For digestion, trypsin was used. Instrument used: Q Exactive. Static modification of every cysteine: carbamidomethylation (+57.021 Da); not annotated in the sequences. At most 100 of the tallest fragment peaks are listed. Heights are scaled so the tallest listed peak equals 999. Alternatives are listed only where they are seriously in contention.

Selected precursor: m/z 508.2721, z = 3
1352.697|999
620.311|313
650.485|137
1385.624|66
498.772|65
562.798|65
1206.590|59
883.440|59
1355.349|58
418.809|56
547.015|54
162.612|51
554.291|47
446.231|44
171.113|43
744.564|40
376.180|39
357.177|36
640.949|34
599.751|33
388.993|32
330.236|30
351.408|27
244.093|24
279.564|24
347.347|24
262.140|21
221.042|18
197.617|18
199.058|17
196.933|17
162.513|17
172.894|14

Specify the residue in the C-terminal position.
The residue is lysine (K).

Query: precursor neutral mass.
Mass (neutral) 1521.794 Da, computed as (m/z − 1.00728) × 3.

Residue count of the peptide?
It has 14 residues.

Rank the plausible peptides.
GLLDQIGRFFGGDK
Confidence: 99%

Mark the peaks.
b2 171.113; DQ internal 244.093; y2 262.140; LDQ internal 357.177; y4 376.180; y9^2 498.772; y10-NH3^2 554.291; y10^2 562.798; y11^2 620.311; y8 883.440; y12 1352.697

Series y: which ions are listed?
y2, y4, y8, y9, y10, y11 and y12.

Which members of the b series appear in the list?
b2.

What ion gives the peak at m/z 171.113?
Peak m/z 171.113 -> b2: the first 2 residues (GL), charge 1+.

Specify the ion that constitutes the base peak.
The signal at m/z 1352.697 is annotated y12: the last 12 residues (LDQIGRFFGGDK), charge 1+.